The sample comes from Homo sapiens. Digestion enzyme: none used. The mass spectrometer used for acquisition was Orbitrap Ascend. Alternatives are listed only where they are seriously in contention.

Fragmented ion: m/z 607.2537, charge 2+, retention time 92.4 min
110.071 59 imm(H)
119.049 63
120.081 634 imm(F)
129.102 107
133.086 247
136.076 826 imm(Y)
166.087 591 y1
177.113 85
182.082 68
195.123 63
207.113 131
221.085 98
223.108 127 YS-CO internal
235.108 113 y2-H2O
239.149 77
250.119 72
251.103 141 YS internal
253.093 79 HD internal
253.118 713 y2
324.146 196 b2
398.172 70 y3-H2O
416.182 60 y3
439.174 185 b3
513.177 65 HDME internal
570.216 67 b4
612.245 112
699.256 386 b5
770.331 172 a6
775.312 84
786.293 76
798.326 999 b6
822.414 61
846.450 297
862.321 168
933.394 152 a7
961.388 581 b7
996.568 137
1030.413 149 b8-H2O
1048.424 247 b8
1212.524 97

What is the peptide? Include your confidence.
WHDMEVYSF
Probability: 99%
Next best: -